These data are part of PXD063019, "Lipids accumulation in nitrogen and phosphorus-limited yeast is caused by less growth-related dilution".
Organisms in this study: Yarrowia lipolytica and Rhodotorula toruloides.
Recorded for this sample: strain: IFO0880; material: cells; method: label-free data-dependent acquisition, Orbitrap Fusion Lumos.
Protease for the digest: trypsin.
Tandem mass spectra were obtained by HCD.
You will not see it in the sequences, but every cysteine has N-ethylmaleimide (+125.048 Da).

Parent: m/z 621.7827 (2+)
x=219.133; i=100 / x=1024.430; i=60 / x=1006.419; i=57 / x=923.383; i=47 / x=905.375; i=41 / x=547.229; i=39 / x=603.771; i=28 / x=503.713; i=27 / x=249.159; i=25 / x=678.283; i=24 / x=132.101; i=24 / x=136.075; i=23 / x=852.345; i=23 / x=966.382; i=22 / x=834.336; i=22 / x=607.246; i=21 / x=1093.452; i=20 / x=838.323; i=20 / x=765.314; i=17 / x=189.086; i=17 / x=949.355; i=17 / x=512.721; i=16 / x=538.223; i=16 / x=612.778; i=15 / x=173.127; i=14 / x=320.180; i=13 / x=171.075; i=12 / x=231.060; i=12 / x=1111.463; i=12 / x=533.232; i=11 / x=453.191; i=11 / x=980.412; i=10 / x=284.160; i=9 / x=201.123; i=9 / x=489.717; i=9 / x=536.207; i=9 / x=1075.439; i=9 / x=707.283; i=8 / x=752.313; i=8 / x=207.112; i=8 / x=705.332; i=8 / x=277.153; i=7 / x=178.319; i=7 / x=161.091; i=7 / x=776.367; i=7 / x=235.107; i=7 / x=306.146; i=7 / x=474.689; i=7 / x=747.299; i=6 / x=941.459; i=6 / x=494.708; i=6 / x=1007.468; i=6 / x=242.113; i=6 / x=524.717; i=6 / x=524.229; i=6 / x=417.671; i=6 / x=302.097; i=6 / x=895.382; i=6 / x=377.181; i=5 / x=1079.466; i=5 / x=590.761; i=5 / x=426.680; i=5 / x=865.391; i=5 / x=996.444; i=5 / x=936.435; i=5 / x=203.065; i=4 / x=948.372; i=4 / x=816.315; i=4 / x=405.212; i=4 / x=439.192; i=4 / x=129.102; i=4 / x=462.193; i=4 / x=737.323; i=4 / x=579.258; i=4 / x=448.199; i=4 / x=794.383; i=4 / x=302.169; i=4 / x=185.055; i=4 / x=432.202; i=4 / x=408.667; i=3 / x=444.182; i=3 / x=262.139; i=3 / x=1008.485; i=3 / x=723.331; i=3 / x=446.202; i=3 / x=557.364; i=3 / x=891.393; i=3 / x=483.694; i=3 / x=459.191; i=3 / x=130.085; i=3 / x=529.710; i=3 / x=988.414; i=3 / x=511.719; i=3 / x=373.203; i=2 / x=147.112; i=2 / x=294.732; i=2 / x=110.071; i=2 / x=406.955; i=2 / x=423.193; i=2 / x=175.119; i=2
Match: DDAPHAASSATSL
Match probability: 0.99
Modifications: none
Formula: C50H79N15O22
Theoretical neutral mass: 1241.5524 Da
Precursor mass error: -1.3 ppm
Intensity explained: 62%
Bonds covered: 10 of 12
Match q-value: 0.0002
Observed mass: 1241.551 Da
Residues whose order the peaks leave open: P4-H5
Fragment matches:
y1	132.101
y2	219.133
y3	320.180
y10	941.459
b2	231.060
b3	302.097
b5	536.207
b6	607.246
b7	678.283
b8	765.314
b9	852.345
b9^2	426.680
b10	923.383
b10^2	462.193
b11	1024.430
b11^2	512.721
b12	1111.463
y2-H2O	201.123
y3-H2O	302.169
y4-H2O	373.203
b8-H2O	747.299
b9-H2O	834.336
b9-H2O^2	417.671
b10-H2O	905.375
b10-H2O^2	453.191
b11-H2O	1006.419
b11-H2O^2	503.713
b12-H2O	1093.452
b12-H2O^2	547.229
a2	203.065
a8	737.323
a10	895.382
prec-H2O^2	612.778
internal-TS-CO	161.091
internal-TS-H2O	171.075
internal-TS	189.086
H immonium	110.071
Probably mixed in: YLQMNTDDDK, 2+, precursor 621.77. Ions: y1 147.112, y2 262.139, b2 277.153, b3 405.212, y6 707.283, y7 838.323, y8 966.382, y9 1079.466